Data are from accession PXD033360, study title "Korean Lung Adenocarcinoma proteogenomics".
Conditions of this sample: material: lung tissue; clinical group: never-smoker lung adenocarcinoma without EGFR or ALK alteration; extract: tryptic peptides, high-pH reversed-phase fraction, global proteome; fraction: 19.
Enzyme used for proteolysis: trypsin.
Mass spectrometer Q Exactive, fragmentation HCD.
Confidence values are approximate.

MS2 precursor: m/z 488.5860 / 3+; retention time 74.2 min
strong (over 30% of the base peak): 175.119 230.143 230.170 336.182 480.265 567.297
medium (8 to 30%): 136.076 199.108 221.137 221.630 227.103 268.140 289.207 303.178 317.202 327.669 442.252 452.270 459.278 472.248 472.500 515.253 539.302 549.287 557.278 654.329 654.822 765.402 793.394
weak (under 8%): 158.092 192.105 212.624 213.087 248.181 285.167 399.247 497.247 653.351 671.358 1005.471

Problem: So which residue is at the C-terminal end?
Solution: That is arginine (R).

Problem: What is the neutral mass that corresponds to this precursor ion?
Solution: 1462.736 Da, which is the difference m/z − 1.00728 multiplied by 3.

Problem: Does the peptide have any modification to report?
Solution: Yes. Reportable: a TMT 6/10/11-plex tag on the N-terminus.

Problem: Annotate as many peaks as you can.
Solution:
y3++: 230.143
b3: 567.297
y1: 175.119
y5++: 336.182
b2: 480.265
tag ion: 230.170
b1: 317.202
y5-NH3: 654.329
b3-H2O: 549.287
a3: 539.302
b5: 793.394
y3-NH3: 442.252
a2: 452.270
imm Y: 136.076
y3-NH3++: 221.630
a5: 765.402
y5-NH3++: 327.669
y4-NH3: 557.278
y3: 459.278
internal-PE: 227.103
a1: 289.207
internal-PE-CO: 199.108
internal-PDQR: 497.247
internal-PD: 213.087
internal-QR: 285.167
y5-H2O: 653.351
b7: 1005.471
y5: 671.358
y1-NH3: 158.092

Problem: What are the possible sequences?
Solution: [TMT6plex]-SYSPEPDQRR
Assignment confidence: 0.99

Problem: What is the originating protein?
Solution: Tripeptidyl-peptidase 1 (TPP1, O14773), residues 20 to 29.

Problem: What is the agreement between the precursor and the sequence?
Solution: Error -0.4 ppm vs. calculated m/z 488.5862.